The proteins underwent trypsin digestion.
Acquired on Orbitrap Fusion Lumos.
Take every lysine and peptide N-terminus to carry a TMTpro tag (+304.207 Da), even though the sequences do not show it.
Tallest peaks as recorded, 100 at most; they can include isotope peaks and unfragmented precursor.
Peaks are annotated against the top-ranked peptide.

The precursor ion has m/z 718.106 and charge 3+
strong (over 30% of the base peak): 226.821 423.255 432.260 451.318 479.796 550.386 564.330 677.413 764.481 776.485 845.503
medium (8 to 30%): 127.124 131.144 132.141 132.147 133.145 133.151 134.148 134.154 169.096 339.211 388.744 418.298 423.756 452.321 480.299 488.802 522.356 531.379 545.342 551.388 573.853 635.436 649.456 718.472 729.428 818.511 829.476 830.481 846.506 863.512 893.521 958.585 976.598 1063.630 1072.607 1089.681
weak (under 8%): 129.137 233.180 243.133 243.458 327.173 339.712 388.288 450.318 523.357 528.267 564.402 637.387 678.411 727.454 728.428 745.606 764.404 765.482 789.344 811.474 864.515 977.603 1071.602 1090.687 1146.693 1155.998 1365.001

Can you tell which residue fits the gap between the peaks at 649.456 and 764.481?
A difference of 115.025 is observed; it matches aspartate (D), residue mass 115.027.

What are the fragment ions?
127.124: reporter
129.137: reporter
131.144: reporter
132.141: reporter
132.147: reporter
133.145: reporter
133.151: reporter
134.148: reporter
134.154: reporter
243.133: LE internal
451.318: y(1)
452.321: y(1) 13C
550.386: y(2)
551.388: y(2) 13C
564.330: b(3)
649.456: y(3)
677.413: b(4)
678.411: b(4) 13C
764.481: y(4)
765.482: y(4) 13C
776.485: b(5)
845.503: b(6)-H2O
846.506: b(6)-H2O 13C
863.512: b(6)
864.515: b(6) 13C
893.521: y(5)
958.585: b(7)-H2O
976.598: b(7)
977.603: b(7) 13C
1063.630: y(7)
1089.681: b(8)
1090.687: b(8) 13C
1146.693: b(9)

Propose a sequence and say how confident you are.
1. STALVSLLGLEDVVK: 0.99
Another precursor seems to contribute: LFYTLEPAFELAK/3 at m/z 717.42, with y(2) 522.356, y(3) 635.436, b(3) 728.428, b(4) 829.476, b(6) 1071.602